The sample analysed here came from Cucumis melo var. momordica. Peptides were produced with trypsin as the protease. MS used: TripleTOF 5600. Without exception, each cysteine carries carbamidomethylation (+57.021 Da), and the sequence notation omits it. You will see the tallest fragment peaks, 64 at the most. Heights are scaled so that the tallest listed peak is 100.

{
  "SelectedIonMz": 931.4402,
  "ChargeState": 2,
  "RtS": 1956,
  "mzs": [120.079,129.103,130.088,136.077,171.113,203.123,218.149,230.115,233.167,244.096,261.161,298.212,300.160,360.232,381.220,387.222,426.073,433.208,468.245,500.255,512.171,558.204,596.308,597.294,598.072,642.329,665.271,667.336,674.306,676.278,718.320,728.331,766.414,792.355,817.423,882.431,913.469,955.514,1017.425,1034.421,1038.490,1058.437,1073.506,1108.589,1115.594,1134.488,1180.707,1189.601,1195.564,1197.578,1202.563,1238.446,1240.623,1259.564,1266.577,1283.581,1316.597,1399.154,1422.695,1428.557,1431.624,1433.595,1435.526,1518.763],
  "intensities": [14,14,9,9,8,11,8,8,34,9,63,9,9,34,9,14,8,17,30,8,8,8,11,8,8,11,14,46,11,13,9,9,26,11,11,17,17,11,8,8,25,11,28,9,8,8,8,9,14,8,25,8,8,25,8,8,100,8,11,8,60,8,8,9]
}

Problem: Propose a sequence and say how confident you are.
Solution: LFVADGGECFVAQSYAK (high, 99%)

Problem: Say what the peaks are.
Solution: y12 1316.60 | b2 261.16 | y13 1431.62 | y6 667.34 | a2 233.17 | b3 360.23 | y4 468.25 | y9 1073.51 | y7 766.41 | y10 1202.56 | y11 1259.56 | internal FVAD 433.21 | y8 913.47 | F immonium 120.08 | y1-18 129.10 | b11 1195.56 | b7-18 642.33 | y5 596.31 | y15-18(2+) 792.36 | y1-17 130.09 | Y immonium 136.08 | internal ADG 244.10 | y3 381.22 | internal VA 171.11 | y2 218.15 | b12 1266.58